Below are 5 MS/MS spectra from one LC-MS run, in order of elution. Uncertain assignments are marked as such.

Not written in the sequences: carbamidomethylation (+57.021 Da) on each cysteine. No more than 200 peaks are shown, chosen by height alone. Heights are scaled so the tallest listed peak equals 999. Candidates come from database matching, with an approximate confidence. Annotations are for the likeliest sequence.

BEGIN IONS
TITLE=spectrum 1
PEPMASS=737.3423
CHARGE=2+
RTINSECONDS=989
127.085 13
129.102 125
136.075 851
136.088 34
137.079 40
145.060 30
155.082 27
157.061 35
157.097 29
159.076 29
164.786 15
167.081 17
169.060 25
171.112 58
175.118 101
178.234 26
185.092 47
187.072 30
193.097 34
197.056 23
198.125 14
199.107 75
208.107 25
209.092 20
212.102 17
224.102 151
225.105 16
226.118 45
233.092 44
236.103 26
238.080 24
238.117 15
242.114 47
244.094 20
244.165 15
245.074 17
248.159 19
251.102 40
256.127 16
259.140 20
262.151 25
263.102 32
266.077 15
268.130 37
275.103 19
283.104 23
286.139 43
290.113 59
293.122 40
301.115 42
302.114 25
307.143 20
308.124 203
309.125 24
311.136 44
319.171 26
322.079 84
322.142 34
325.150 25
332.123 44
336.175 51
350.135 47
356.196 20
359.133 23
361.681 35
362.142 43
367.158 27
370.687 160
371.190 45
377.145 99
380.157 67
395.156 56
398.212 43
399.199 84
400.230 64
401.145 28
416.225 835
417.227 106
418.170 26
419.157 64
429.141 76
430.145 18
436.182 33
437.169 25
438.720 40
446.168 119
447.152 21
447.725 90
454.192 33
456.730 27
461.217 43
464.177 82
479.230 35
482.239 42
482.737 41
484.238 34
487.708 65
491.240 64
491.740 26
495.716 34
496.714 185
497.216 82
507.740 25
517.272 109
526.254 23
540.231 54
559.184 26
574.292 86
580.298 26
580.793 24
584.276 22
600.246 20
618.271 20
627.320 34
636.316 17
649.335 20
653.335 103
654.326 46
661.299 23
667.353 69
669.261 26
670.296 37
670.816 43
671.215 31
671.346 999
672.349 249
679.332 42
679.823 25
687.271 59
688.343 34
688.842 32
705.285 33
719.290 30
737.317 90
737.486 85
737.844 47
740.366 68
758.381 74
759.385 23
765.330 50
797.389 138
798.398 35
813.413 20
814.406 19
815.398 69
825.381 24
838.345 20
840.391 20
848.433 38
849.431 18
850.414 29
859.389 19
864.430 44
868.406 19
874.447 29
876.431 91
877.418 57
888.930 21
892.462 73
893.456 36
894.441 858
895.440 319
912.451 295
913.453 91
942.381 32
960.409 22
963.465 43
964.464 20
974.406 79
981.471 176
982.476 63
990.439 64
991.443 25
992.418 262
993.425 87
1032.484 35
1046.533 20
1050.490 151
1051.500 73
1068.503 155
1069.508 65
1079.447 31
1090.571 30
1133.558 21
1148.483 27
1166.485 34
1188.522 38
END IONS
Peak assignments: y1 at 175.118 | b2 at 199.107 | y8-H3PO4 at 892.462 | y6-H3PO4 at 667.353 | y3 at 400.230 | y8 at 990.439 | a2 at 171.112 | y6 at 765.330 | y7-H3PO4++ at 398.212 | b3 at 286.139 | b3-H2O at 268.130 | prec-H3PO4++ at 688.343 | y8++ at 495.716 | b5 at 484.238 | prec-H3PO4++ isotope at 688.842 | y10-H3PO4 at 1090.571 | y8 isotope at 991.443
Interpretation: TPSPTPQPTS[+79.9663]PQR
Estimated probability: 0.75
Competing matches: TPSPTPQPT[+79.9663]SPQR (0.15)
The peaks do not settle the modification site.

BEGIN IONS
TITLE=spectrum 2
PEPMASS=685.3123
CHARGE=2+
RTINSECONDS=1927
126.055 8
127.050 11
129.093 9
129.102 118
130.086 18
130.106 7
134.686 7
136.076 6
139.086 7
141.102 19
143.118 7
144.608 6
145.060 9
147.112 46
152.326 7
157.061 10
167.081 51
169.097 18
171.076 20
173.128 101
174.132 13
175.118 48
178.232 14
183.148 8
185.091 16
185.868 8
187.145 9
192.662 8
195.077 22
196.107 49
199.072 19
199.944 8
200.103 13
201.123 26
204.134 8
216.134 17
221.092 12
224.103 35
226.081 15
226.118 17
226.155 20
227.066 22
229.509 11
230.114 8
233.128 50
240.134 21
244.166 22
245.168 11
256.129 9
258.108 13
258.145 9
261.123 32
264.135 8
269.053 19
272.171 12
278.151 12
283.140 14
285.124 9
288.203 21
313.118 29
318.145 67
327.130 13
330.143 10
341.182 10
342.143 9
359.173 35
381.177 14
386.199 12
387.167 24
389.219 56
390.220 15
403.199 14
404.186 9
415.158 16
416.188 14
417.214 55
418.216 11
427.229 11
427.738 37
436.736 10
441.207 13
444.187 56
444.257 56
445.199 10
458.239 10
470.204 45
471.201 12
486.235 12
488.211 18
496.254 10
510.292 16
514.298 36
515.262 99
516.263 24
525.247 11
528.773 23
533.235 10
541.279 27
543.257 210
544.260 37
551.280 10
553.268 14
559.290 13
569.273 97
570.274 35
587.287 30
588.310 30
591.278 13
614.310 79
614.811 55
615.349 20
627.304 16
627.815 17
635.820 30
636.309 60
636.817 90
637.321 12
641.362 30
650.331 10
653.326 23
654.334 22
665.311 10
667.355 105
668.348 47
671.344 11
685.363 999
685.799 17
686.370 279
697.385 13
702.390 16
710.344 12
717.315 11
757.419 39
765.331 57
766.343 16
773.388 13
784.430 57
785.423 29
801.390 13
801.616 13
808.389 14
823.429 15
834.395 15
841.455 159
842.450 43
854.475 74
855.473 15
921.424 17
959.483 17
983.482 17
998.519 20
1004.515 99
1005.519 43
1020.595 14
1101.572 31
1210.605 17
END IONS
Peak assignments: y9 at 841.455 | y7-H2O at 667.355 | y10 at 1004.515 | internal-PYG at 318.145 | y8 at 784.430 | y4 at 444.257 | internal-PYGV at 417.214 | y1 at 175.118 | y10 isotope at 1005.519 | y11 at 1101.572 | y6 at 588.310 | b6-H3PO4 at 587.287 | b2-H3PO4 at 171.076 | b2 at 269.053 | b5-H3PO4 at 488.211 | internal-PYGV isotope at 418.216 | y4-NH3 at 427.229 | internal-VPGS at 341.182 | internal-SPA at 256.129 | immonium Y at 136.076
Interpretation: TS[+79.9663]PYGVPGSPATR
Estimated probability: 0.70
Competing matches: T[+79.9663]SPYGVPGSPATR (0.30)
The peaks do not settle the modification site.

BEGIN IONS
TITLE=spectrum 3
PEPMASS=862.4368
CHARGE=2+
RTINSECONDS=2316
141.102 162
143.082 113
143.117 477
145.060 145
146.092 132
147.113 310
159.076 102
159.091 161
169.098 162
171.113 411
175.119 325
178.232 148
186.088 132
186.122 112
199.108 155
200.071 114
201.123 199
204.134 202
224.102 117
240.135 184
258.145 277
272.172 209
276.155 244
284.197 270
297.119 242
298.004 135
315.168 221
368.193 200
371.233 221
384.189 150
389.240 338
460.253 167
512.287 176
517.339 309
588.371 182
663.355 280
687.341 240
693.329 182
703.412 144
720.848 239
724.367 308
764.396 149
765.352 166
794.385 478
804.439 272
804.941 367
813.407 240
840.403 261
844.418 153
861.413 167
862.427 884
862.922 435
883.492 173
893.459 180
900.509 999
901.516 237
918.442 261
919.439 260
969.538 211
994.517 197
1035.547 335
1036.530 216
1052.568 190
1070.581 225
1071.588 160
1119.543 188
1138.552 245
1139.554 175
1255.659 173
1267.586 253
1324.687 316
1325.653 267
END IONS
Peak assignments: y8 at 900.509 | a2 at 143.117 | b2 at 171.113 | y3 at 389.240 | y1 at 147.113 | y4 at 517.339 | y2-H2O at 258.145 | b3 at 284.197 | y2 at 276.155 | y13++ at 720.848 | y8 isotope at 901.516 | y10-H3PO4 at 1070.581 | b4 at 371.233 | y9-H3PO4 at 969.538 | y5 at 588.371 | internal-PTNAK at 512.287 | y8-NH3 at 883.492 | y12-H3PO4 at 1255.659 | y10-H3PO4 isotope at 1071.588 | internal-PTNA at 384.189
Interpretation: GLLSGQTS[+79.9663]PTNAKLEK
Estimated probability: 0.95
Competing matches: n/a

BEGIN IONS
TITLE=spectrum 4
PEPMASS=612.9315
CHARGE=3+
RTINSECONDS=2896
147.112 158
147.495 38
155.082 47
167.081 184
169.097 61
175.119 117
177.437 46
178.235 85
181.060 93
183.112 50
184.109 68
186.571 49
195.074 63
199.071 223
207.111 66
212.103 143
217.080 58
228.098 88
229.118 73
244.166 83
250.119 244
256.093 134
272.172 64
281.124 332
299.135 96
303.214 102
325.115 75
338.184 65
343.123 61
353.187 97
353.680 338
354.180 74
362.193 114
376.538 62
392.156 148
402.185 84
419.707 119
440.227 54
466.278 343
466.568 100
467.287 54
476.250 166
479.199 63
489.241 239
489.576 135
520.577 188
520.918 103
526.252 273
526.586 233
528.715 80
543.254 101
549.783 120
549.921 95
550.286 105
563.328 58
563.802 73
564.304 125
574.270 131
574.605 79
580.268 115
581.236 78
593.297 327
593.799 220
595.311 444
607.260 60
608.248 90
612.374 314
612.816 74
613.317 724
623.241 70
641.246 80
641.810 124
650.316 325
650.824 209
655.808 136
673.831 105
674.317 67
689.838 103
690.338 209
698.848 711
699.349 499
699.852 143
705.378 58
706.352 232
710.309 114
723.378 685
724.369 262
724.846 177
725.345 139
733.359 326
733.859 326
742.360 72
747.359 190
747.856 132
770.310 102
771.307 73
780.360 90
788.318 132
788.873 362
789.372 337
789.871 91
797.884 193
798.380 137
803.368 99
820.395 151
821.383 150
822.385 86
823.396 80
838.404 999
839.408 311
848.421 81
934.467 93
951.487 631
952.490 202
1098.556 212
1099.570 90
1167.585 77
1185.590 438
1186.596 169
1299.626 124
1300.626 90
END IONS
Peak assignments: y6 at 838.404 | y11++ at 698.848 | y5 at 723.378 | y7 at 951.487 | y11++ isotope at 699.349 | y9 at 1185.590 | y3 at 466.278 | y5-NH3++ at 353.680 | internal-PNS-H2O at 281.124 | y9++ at 593.297 | y12-H3PO4++ at 733.359 | y12-H3PO4++ isotope at 733.859 | y10++ at 650.316 | y6 isotope at 839.408 | y5-NH3 at 706.352 | internal-SE-H2O at 199.071 | y9++ isotope at 593.799 | y8 at 1098.556 | y10++ isotope at 650.824 | y11-NH3++ at 690.338 | y7 isotope at 952.490 | y13-H3PO4++ at 797.884 | y9 isotope at 1186.596 | y7++ at 476.250 | y1 at 147.112 | y6-H2O at 820.395 | y6-NH3 at 821.383 | y11++ 2nd isotope at 699.852 | internal-PN at 212.103 | y13-H3PO4++ isotope at 798.380 | b3-H2O at 256.093 | b8-H3PO4 at 788.318 | y10-NH3++ at 641.810 | y10 at 1299.626 | y8++ at 549.783 | y6++ at 419.707 | prec-H3PO4+++ at 580.268 | y5++ at 362.193 | y8++ isotope at 550.286 | y11-H2O++ at 689.838 | y2 at 303.214 | y5-H2O++ at 353.187 | internal-PNS at 299.135 | y7-NH3 at 934.467 | y10 isotope at 1300.626 | y6-NH3 isotope at 822.385 | b7-H3PO4 at 641.246 | y9-H2O at 1167.585 | y5-NH3++ isotope at 354.180 | internal-LD at 229.118 | internal-PN-CO at 184.109 | internal-PNSFLD at 674.317 | b4-H3PO4 at 343.123 | prec-NH3+++ at 607.260 | internal-SE at 217.080
Interpretation: GSES[+79.9663]PNSFLDQEYRK
Estimated probability: 0.90
Competing matches: GS[+79.9663]ESPNSFLDQEYRK (0.05)
The peaks do not settle the modification site.

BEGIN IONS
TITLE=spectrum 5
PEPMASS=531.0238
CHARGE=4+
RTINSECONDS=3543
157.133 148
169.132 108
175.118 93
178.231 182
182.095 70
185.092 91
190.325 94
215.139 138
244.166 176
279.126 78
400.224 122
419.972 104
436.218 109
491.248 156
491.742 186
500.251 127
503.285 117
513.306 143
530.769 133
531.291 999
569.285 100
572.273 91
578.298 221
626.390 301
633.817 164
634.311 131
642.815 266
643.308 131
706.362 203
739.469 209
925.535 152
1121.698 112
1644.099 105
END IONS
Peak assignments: b6 at 626.390 | y12-H3PO4++ at 642.815 | y11-H3PO4++ at 578.298 | b7 at 739.469 | b9 at 925.535 | b5 at 513.306 | y9-H3PO4++ at 500.251 | b4 at 400.224 | y8-H3PO4++ at 436.218 | y1 at 175.118
Interpretation: KGVDLLLEGVQGESS[+79.9663]PTRR
Estimated probability: 0.65
Competing matches: KGVDLLLEGVQGES[+79.9663]SPTRR (0.25); KGVDLLLEGVQGESSPT[+79.9663]RR (0.05)
The peaks do not settle the modification site.

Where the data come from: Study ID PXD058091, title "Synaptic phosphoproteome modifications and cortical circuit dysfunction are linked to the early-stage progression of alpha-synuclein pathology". Sample origin: Mus musculus. Sample conditions: strain: C57; material: sensorimotor cortex homogenate; treatment: alpha-synuclein preformed fibrils; time: 3 months post-injection; extract: phosphopeptide enrichment (PolyMAC). The proteins had been digested by trypsin. Instrument: Orbitrap Fusion Lumos; fragmentation: HCD.